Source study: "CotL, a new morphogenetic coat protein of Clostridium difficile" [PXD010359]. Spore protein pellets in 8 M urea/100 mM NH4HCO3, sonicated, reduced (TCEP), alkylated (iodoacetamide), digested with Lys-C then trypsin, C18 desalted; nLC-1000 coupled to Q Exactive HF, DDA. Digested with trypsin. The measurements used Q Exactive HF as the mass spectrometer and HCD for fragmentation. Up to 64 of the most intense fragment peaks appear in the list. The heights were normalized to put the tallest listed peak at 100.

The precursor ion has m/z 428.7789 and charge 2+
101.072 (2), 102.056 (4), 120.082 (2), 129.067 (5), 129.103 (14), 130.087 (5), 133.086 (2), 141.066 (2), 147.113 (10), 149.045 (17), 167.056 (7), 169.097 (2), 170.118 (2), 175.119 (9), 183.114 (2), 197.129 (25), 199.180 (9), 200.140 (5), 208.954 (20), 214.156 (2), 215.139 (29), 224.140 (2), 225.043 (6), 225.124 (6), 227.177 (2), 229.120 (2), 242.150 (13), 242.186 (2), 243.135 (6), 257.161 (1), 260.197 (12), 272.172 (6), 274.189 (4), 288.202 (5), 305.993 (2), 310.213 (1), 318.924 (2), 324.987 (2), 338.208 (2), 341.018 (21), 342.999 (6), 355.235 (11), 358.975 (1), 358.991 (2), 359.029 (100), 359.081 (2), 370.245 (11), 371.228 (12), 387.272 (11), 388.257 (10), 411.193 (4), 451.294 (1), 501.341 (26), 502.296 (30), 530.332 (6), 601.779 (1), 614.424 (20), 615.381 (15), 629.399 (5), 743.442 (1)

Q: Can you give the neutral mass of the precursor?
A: Computed: 855.543 Da. Method: (m/z − 1.00728) × 2.

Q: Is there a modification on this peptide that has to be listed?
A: The answer is no.

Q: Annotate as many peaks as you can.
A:
y1 +K 147.113
y2 +I 260.197
y3 +Q 388.257
y4 +L 501.341
y5 +L 614.424
b2 +EL 243.135
y1-H2O 129.103
y1-NH3 130.087
y2-H2O 242.186
y3-H2O 370.245
y3-NH3 371.228
b2-H2O 225.124
b3-H2O 338.208
b4-H2O 451.294
a1 102.056
a2 215.139
LLQ internal 355.235
Imm-Q 101.072

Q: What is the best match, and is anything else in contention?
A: ELLLQIK
Estimated confidence: high

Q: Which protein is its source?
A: RNA polymerase sigma factor (sigG, Q182X5), residues 26 to 32.

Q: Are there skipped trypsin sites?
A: No site was missed.

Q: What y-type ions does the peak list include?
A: y1, y2, y3, y4 and y5.

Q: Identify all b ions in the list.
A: b2.